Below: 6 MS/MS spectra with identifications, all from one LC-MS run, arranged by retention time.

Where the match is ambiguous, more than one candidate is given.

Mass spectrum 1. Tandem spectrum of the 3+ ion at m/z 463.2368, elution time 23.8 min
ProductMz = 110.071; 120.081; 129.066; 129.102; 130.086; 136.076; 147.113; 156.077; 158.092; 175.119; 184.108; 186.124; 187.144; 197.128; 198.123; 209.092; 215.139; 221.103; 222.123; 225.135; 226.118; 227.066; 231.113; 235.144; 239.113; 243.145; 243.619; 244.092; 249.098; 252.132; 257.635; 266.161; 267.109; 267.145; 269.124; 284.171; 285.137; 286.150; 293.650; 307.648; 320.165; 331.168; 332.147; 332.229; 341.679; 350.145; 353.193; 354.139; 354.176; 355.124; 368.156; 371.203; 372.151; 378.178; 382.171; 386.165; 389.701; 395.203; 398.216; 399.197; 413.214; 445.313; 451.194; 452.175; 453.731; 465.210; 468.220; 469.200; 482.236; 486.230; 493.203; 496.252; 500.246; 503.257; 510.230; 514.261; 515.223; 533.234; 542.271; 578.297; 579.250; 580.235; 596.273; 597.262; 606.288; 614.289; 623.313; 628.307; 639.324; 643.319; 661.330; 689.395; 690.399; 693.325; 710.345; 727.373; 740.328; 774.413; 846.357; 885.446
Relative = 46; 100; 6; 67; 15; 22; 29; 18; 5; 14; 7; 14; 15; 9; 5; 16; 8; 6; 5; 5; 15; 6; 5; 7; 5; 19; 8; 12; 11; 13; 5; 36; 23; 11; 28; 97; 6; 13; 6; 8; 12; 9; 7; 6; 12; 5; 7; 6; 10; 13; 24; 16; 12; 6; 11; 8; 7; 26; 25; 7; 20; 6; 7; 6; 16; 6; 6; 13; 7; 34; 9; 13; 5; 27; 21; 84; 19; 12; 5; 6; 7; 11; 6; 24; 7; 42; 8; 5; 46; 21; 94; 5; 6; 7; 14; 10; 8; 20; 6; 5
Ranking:
- NKQDQLFTEHK [secure, 99%]
Peaks accounted for:
  147.113 y1
  284.171 y2
  413.214 y3
  514.261 y4
  257.635 y4++
  661.330 y5
  331.168 y5++
  774.413 y6
  243.145 b2
  371.203 b3
  486.230 b4
  243.619 b4++
  614.289 b5
  307.648 b5++
  727.373 b6
  129.102 y1-H2O
  130.086 y1-NH3
  266.161 y2-H2O
  267.145 y2-NH3
  395.203 y3-H2O
  496.252 y4-H2O
  643.319 y5-H2O
  885.446 y7-NH3
  500.246 y8-H2O++
  225.135 b2-H2O
  226.118 b2-NH3
  353.193 b3-H2O
  354.176 b3-NH3
  468.220 b4-H2O
  469.200 b4-NH3
  596.273 b5-H2O
  597.262 b5-NH3
  710.345 b6-NH3
  239.113 int EH-CO
  244.092 int QD
  249.098 int EH-H2O
  267.109 int EH
  350.145 int TEH-H2O
  368.156 int TEH
  372.151 int QDQ
  515.223 int FTEH
  110.071 imm(H)
  120.081 imm(F)

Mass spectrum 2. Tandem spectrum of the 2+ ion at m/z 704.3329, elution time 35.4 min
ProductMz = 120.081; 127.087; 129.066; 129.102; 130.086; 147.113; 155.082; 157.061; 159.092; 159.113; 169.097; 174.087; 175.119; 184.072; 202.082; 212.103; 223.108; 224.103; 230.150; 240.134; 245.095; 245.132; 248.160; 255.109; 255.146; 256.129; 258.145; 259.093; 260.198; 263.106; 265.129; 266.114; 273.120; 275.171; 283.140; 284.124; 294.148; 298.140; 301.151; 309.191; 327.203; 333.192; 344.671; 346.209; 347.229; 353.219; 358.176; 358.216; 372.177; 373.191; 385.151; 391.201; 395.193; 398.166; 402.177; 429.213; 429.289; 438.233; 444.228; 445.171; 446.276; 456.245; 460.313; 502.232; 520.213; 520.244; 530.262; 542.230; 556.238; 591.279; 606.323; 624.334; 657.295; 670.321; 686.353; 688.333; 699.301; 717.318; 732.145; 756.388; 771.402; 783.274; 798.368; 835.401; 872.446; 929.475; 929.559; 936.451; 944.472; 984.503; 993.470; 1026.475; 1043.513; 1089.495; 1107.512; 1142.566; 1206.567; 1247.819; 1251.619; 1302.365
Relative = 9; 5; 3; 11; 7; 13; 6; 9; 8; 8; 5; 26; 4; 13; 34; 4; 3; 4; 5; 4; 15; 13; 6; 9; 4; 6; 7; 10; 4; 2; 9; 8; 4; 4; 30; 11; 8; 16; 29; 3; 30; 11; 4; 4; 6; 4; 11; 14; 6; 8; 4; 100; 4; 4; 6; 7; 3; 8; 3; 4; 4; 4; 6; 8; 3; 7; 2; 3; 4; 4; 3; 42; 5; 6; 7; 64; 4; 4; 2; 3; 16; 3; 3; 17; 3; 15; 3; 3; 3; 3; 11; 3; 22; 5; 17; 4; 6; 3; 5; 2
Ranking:
- NSVNGTFPAEPM(+15.99)K [secure, 99%]
Peaks accounted for:
  147.113 y1
  294.148 y2
  391.201 y3
  520.244 y4
  591.279 y5
  688.333 y6
  344.671 y6++
  835.401 y7
  936.451 y8
  993.470 y9
  1107.512 y10
  202.082 b2
  301.151 b3
  129.102 y1-H2O
  130.086 y1-NH3
  230.150 y2-CH4SO
  327.203 y3-CH4SO
  373.191 y3-H2O
  456.245 y4-CH4SO
  502.232 y4-H2O
  624.334 y6-CH4SO
  670.321 y6-H2O
  771.402 y7-CH4SO
  872.446 y8-CH4SO
  929.475 y9-CH4SO
  1043.513 y10-CH4SO
  1089.495 y10-H2O
  184.072 b2-H2O
  283.140 b3-H2O
  284.124 b3-NH3
  398.166 b4-NH3
  556.238 b6-NH3
  174.087 a2
  169.097 int PA
  245.095 int PM(+15.99)
  255.109 int NGT-H2O
  273.120 int NGT
  298.140 int PAE
  395.193 int PAEP
  542.230 int PAEPM(+15.99)
  120.081 imm(F)

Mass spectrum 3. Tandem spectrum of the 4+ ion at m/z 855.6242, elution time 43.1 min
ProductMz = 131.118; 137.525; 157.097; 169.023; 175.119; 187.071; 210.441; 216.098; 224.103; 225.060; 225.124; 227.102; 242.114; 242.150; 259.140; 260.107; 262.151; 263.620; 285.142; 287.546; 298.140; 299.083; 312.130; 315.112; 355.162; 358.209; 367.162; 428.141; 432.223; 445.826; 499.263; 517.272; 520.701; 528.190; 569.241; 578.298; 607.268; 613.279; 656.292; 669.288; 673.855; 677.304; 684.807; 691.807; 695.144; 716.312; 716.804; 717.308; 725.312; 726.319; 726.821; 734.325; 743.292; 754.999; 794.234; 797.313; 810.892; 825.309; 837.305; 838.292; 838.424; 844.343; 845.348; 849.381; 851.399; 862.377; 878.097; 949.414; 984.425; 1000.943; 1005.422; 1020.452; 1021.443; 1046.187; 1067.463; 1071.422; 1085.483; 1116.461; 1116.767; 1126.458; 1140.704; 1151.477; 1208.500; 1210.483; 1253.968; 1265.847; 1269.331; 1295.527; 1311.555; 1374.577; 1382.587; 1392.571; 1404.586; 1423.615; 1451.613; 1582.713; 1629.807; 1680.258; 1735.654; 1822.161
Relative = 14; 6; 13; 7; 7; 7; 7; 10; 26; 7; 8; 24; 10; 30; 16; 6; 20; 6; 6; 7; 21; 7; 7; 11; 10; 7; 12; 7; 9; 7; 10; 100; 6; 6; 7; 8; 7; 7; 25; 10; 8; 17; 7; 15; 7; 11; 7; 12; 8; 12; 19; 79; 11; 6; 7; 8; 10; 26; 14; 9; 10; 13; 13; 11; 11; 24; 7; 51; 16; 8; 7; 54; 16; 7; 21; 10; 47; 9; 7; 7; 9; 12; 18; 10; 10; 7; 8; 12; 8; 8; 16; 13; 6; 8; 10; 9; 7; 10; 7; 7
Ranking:
- LQGTSSHSADTPEASLDSGEGPSGMASQGC(+57.02)PSASR [secure, 99%]
Peaks accounted for:
  175.119 y1
  262.151 y2
  517.272 y5
  259.140 y5++
  677.304 y6
  734.325 y7
  862.377 y8
  949.414 y9
  1020.452 y10
  1151.477 y11
  1208.500 y12
  1295.527 y13
  725.312 y15++
  1423.615 y29++
  242.150 b2
  984.425 b10
  1085.483 b11
  1311.555 b13
  656.292 b13++
  691.807 b14++
  1582.713 b16
  849.381 b17++
  499.263 y5-H2O
  716.312 y7-H2O
  717.308 y7-NH3
  845.348 y8-NH3
  1374.577 y14-H2O
  716.804 y15-NH3++
  225.124 b2-NH3
  851.399 b9-H2O
  1067.463 b11-H2O
  1451.613 b15-H2O
  726.319 b15-H2O++
  726.821 b15-NH3++
  1005.422 b21-H2O++
  187.071 int AD
  216.098 int SQ
  224.103 int GPS-H2O
  227.102 int PE
  242.114 int GPS
  260.107 int GMA
  298.140 int PEA
  312.130 int SSH
  315.112 int GC(+57.02)P
  613.279 int PEASLD

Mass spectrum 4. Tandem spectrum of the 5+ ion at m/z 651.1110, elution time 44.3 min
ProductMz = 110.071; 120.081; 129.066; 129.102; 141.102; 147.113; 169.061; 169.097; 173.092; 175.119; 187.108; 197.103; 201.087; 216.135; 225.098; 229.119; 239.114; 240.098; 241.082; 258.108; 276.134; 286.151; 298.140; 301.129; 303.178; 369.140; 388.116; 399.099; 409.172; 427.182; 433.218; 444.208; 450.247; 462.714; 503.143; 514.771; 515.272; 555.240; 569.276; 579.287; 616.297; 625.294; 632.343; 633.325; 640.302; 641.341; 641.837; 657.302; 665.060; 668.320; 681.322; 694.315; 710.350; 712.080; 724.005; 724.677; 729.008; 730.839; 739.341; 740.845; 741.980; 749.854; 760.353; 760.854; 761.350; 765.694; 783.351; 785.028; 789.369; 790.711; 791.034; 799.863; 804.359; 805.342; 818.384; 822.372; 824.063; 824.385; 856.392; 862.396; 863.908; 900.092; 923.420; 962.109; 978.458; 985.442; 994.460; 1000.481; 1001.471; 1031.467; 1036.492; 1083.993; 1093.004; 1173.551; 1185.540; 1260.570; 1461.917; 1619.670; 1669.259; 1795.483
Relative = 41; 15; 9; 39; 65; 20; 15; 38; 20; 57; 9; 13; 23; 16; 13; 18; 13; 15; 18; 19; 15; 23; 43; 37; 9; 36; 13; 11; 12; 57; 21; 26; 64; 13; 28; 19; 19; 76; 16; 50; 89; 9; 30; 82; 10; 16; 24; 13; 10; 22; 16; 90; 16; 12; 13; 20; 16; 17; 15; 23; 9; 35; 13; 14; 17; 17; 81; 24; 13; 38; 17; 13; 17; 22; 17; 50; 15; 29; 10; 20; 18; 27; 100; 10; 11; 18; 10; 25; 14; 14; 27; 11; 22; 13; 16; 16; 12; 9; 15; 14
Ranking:
- PAEEQLDVGQSKDENIHTSHITQDEFQR [secure, 99%]
Peaks accounted for:
  175.119 y1
  303.178 y2
  450.247 y3
  579.287 y4
  694.315 y5
  822.372 y6
  923.420 y7
  1036.492 y8
  1173.551 y9
  681.322 y11++
  749.854 y12++
  985.442 y16++
  657.302 y16+++
  1093.004 y18++
  729.008 y18+++
  1185.540 y20++
  790.711 y20+++
  169.097 b2
  298.140 b3
  427.182 b4
  555.240 b5
  668.320 b6
  783.351 b7
  739.341 b20+++
  286.151 y2-NH3
  433.218 y3-NH3
  804.359 y6-H2O
  805.342 y6-NH3
  740.845 y12-H2O++
  1083.993 y18-H2O++
  409.172 b4-H2O
  1031.467 b19-NH3++
  141.102 a2
  173.092 int AE-CO
  197.103 int SH-CO
  201.087 int AE
  216.135 int SK
  225.098 int SH
  229.119 int LD
  239.114 int HT
  240.098 int EQ-H2O
  258.108 int EQ
  276.134 int FQ
  110.071 imm(H)
  120.081 imm(F)

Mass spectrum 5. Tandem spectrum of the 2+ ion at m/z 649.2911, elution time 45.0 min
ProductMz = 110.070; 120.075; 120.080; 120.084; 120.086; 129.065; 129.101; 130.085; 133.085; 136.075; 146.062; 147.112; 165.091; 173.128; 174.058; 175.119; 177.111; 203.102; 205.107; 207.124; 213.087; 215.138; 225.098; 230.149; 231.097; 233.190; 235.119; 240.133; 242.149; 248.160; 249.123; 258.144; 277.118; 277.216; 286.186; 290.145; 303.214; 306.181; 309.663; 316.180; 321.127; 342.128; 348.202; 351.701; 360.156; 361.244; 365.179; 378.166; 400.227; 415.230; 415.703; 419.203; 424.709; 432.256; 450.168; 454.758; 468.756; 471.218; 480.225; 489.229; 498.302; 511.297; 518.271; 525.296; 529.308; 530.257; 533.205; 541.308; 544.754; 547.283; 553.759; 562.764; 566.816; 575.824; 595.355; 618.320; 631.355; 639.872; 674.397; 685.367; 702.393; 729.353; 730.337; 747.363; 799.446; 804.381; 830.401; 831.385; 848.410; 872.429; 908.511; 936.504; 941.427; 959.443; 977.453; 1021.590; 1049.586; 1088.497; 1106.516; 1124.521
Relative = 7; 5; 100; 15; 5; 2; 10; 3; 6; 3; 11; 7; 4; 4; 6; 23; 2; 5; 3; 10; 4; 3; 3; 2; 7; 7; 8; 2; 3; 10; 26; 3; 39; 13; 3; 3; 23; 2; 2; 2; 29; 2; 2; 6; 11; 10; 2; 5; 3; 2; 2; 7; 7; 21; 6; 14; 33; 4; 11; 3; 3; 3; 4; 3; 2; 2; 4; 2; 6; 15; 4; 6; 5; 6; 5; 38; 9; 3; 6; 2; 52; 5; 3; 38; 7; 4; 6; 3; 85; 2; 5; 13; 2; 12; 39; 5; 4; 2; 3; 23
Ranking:
- (+42.01)-MFETEADEKR [secure, 99%]
Peaks accounted for:
  175.119 y1
  303.214 y2
  432.256 y3
  547.283 y4
  618.320 y5
  309.663 y5++
  747.363 y6
  848.410 y7
  424.709 y7++
  977.453 y8
  489.229 y8++
  1124.521 y9
  562.764 y9++
  174.058 b1
  321.127 b2
  450.168 b3
  286.186 y2-NH3
  415.230 y3-NH3
  530.257 y4-NH3
  729.353 y6-H2O
  730.337 y6-NH3
  365.179 y6-H2O++
  830.401 y7-H2O
  831.385 y7-NH3
  415.703 y7-H2O++
  959.443 y8-H2O
  480.225 y8-H2O++
  1106.516 y9-H2O
  553.759 y9-H2O++
  533.205 b4-H2O
  146.062 a1
  203.102 int ET-CO
  213.087 int ET-H2O
  230.149 int EK-CO
  231.097 int ET
  240.133 int EK-H2O
  249.123 int FE-CO
  258.144 int EK
  277.118 int FE
  360.156 int FET-H2O
  378.166 int FET
  120.080 imm(F)

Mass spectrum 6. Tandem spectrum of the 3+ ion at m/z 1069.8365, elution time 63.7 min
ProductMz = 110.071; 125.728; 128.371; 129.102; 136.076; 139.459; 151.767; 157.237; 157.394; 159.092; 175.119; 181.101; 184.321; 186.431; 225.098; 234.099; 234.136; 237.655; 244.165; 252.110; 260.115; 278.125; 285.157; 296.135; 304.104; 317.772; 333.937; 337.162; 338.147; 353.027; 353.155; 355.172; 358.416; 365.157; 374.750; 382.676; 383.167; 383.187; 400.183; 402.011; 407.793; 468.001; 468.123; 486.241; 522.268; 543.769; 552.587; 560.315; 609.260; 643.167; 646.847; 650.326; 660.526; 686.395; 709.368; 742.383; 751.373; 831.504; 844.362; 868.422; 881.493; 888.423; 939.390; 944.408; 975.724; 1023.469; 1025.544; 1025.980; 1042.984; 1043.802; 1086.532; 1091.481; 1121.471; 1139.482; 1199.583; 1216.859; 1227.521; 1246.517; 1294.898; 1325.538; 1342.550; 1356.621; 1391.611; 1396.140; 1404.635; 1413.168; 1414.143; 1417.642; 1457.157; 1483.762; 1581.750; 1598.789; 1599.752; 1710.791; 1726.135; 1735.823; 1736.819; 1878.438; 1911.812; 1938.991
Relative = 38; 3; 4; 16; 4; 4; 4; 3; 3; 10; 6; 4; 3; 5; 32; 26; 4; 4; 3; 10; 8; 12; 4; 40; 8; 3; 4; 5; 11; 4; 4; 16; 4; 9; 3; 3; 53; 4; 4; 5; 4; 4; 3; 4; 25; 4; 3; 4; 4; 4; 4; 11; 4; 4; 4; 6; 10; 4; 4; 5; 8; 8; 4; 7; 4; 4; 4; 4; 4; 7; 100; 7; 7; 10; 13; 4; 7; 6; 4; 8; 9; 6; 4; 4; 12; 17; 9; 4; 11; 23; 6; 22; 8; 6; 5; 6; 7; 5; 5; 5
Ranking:
- GTHSPESDSIQWFHN(+0.98)GNLIPTHTQPSYR [probable, 90%]
Peaks accounted for:
  175.119 y1
  522.268 y4
  650.326 y5
  751.373 y6
  888.423 y7
  1086.532 y9
  543.769 y9++
  1483.762 y13
  742.383 y13++
  1598.789 y14
  868.422 y15++
  1413.168 y24++
  296.135 b3
  383.167 b4
  609.260 b6
  1139.482 b11
  486.241 y8-H2O++
  1581.750 y14-NH3
  1404.635 y24-NH3++
  278.125 b3-H2O
  365.157 b4-H2O
  1121.471 b11-H2O
  939.390 b17-H2O++
  355.172 a4
  225.098 int HS
  285.157 int GNL
  400.183 int N(+0.98)GNL
  110.071 imm(H)
  136.076 imm(Y)
  159.092 imm(W)

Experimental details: The sample was prepared from Homo sapiens. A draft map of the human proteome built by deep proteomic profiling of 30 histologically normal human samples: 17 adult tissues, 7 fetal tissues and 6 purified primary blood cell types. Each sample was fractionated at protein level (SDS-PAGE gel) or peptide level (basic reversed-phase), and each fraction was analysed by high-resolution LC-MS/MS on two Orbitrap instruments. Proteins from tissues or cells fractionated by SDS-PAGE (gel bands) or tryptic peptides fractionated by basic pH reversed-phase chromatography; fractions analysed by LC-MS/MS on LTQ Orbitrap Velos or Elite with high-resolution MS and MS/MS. Sample details: clinical group: histologically normal; time: adult; material: B cells; extract: basic reversed-phase peptide fractionation; method: basic reversed-phase fractionation, LTQ Orbitrap Elite; fraction: 20. Enzyme used for proteolysis: trypsin. Fragmentation was done with HCD.